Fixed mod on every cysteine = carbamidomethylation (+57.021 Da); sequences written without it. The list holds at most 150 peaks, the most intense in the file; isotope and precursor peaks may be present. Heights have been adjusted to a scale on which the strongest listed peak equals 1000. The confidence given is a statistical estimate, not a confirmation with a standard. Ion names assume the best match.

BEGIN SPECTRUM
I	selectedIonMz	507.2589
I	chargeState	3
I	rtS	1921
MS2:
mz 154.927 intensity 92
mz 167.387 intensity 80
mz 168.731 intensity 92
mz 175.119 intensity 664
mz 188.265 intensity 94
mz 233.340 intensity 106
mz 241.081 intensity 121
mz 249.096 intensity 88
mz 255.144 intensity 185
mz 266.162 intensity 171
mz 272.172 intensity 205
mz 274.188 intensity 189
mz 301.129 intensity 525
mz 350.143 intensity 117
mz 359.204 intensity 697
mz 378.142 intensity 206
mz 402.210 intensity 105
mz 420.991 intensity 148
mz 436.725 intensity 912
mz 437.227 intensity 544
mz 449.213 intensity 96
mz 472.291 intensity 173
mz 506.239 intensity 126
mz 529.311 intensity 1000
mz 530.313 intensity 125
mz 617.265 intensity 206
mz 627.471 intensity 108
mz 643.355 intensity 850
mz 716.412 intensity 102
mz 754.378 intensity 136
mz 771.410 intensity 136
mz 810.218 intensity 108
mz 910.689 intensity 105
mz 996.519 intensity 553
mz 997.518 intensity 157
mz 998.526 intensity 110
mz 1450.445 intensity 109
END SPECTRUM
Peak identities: 175.119 y1+ +R, 272.172 y2+ +P, 359.204 y3+ +S, 472.291 y4+ +I, 529.311 y5+ +G, 643.355 y6+ +N, 771.410 y7+ +Q, 996.519 y9+ +PQ, 255.144 y2-NH3+, 754.378 y7-NH3+, 241.081 b2-H2O+, 378.142 b3-H2O+, 266.162 int. HK, 530.313 y5+ 13C, 997.518 y9+ 13C, 998.526 y9+ 13C2
Shortlist:
#1 EEHKPQQNGISPR (prob. 99%)
Mods: none; Calculated monoisotopic mass: 1518.7539 Da; Share of listed intensity explained: 58%; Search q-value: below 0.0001; Protein's organism: Homo sapiens; Observed mass: 1518.755 Da; Residues whose order the peaks leave open: E1-K4, P5-Q6

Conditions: Sample species: Homo sapiens. Recorded for this sample: material: primary meningeal cells; extract: tryptic digest, total proteome. The protease used was trypsin. Instrument | Q Exactive HF.